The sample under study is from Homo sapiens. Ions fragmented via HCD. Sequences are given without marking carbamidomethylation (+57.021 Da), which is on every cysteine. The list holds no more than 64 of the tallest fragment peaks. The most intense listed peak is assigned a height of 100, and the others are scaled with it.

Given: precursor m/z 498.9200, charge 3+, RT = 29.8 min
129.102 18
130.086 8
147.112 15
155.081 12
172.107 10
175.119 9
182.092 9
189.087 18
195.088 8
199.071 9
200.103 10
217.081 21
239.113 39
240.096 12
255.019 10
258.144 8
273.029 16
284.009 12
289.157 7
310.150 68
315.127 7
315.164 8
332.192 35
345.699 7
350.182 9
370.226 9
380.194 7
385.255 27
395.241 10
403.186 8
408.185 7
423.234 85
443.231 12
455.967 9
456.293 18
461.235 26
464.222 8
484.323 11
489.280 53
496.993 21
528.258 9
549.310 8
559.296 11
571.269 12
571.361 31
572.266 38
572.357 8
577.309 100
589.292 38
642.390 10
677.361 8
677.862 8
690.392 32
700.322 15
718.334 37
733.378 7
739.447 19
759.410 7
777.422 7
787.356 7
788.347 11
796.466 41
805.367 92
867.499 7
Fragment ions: y1+ +K (147.112) | y3+ +GQ (332.192) | y4+ +E (461.235) | y5+ +Q (589.292) | y6+ +E (718.334) | y7+ +S (805.367) | y7++ (403.186) | b2+ +TH (239.113) | b3+ +A (310.150) | b4+ +L (423.234) | b6+ +PG (577.309) | b6++ (289.157) | b7+ +L (690.392) | b7++ (345.699) | b8+ +S (777.422) | y1-H2O+ (129.102) | y1-NH3+ (130.086) | y2-NH3+ (258.144) | y3-NH3+ (315.164) | y5-NH3+ (572.266) | y6-H2O+ (700.322) | y7-H2O+ (787.356) | y7-NH3+ (788.347) | y10-NH3++ (528.258) | b6-H2O+ (559.296) | b8-H2O+ (759.410) | a4+ (395.241) | a6+ (549.310) | int. PG (155.081) | int. SE-CO (189.087) | int. SE-H2O (199.071) | int. SE (217.081) | int. QEG (315.127)
Peptide candidates:
1. THALPGLSEQEGQK, very likely
Precursor error: -6.2 ppm
Precursor neutral mass: 1493.738 Da